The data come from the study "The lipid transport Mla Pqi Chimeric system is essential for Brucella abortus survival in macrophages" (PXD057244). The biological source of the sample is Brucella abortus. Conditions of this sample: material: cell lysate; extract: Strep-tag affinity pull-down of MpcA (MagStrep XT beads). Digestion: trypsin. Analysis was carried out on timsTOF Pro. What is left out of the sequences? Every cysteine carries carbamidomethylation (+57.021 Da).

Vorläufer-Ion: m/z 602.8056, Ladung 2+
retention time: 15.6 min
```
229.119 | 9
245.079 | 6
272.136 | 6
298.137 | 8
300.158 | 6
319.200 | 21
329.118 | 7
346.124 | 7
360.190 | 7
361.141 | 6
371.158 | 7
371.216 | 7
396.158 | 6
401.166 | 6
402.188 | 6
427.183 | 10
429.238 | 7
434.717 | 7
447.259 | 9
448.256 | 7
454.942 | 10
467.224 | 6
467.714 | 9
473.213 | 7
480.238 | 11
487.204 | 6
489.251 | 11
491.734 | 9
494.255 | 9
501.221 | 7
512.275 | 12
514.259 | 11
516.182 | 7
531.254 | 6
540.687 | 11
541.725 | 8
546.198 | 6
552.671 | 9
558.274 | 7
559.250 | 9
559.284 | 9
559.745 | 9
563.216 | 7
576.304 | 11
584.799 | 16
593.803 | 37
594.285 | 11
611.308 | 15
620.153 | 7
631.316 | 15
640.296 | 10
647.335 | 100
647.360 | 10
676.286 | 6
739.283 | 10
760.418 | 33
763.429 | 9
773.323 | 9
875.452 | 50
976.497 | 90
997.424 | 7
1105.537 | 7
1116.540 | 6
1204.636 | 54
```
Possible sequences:
1. VETDIAEQTAK - 0.99
Monoisotopic mass: 1203.5983 Da
Precursor mass error: -1.4 ppm
Matched intensity: 51%
Cleavages seen: 8 of 10
Protein match: BON domain-containing protein (BruAb1_0658, Q57EA1)
Residues: 27-37
Fragment matches: b2 229.119, int(DIA) 300.158, y3 319.200, int(ETD) 346.124, b4-H2O 427.183, y4-H2O 429.238, y4 447.259, y9-NH3^2 480.238, b5 558.274, y5 576.304, p-H2O^2 593.803, p-NH3^2 594.285, b6-H2O 611.308, y6 647.335, y7 760.418, y8 875.452, y9 976.497, y10 1105.537